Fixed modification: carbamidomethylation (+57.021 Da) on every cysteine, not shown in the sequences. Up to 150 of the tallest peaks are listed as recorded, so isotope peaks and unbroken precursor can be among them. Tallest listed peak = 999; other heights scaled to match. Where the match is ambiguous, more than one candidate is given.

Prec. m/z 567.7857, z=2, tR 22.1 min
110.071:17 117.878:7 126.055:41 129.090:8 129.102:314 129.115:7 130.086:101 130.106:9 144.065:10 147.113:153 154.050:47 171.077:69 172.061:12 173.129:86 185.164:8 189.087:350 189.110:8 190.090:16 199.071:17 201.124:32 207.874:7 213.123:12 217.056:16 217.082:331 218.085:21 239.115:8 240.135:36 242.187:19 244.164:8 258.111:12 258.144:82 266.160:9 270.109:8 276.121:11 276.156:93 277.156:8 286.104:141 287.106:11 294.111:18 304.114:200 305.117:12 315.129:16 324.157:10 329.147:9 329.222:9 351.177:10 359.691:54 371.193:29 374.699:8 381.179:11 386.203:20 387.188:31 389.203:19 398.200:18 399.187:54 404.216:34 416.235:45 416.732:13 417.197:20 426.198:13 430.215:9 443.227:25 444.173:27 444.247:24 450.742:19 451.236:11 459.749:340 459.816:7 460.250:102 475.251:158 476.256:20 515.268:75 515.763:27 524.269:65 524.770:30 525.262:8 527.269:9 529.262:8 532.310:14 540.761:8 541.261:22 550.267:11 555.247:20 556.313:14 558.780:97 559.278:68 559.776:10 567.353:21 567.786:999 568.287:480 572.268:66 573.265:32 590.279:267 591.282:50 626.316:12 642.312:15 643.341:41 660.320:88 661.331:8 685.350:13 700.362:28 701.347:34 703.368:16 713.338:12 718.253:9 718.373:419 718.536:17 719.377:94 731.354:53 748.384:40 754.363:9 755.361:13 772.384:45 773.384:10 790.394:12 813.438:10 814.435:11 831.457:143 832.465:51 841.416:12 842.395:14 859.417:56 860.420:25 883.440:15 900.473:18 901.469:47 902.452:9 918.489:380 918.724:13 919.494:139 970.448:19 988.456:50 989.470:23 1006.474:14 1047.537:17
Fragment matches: 147.113 (y_1), 276.156 (y_2), 404.216 (y_3), 475.251 (y_4), 590.279 (y_5), 718.373 (y_6), 359.691 (y_6^2), 831.457 (y_7), 416.235 (y_7^2), 918.489 (y_8), 459.749 (y_8^2), 1047.537 (y_9), 524.269 (y_9^2), 217.082 (b_2), 304.114 (b_3), 417.197 (b_4), 660.320 (b_6), 731.354 (b_7), 859.417 (b_8), 430.215 (b_8^2), 988.456 (b_9), 129.102 (y_1-18), 130.086 (y_1-17), 258.144 (y_2-18), 386.203 (y_3-18), 387.188 (y_3-17), 572.268 (y_5-18), 700.362 (y_6-18), 701.347 (y_6-17), 351.177 (y_6-17^2), 814.435 (y_7-17), 900.473 (y_8-18), 901.469 (y_8-17), 450.742 (y_8-18^2), 451.236 (y_8-17^2), 515.268 (y_9-18^2), 199.071 (b_2-18), 286.104 (b_3-18), 399.187 (b_4-18), 642.312 (b_6-18), 842.395 (b_8-17), 970.448 (b_9-18), 189.087 (a_2), 276.121 (a_3), 389.203 (a_4), 703.368 (a_7), 558.780 (p-18^2), 567.786 (p^2), 173.129 (int SL-28), 201.124 (int SL), 242.187 (int LK), 258.111 (int QE), 315.129 (int DAQ), 329.147 (int AQE), 329.222 (int SLK), 443.227 (int KDAQ), 444.173 (int DAQE), 444.247 (int SLKD), 130.106 (y_1-18 iso1), 190.090 (a_2 iso1), 218.085 (b_2 iso1), 277.156 (y_2 iso1), 287.106 (b_3-18 iso1), 305.117 (b_3 iso1), 460.250 (y_8^2 iso1), 476.256 (y_4 iso1), 524.770 (y_9^2 iso1), 559.278 (p-18^2 iso1), 559.776 (p-18^2 iso2), 568.287 (p^2 iso1), 591.282 (y_5 iso1), 719.377 (y_6 iso1), 832.465 (y_7 iso1), 860.420 (b_8 iso1), 919.494 (y_8 iso1)
Suggested sequence: SESLKDAQEK
P(correct): 99%
Modifications: none | Elemental formula: C46H79N13O20 | Calculated mass: 1133.5564 Da | Precursor mass error: +0.4 ppm | Cleavages seen: 9 of 9 | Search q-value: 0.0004 | Protein match: Tropomyosin 2 (beta) (tpm2, A0A0R4IM99) | Location: 61-70

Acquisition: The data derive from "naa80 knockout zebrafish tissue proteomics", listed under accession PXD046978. Sampled organism(s): Danio rerio. Sample conditions: material: gut; genotype: wild type. Digestion enzyme: trypsin. The instrument in this experiment was Orbitrap Exploris 480; ions were fragmented by HCD.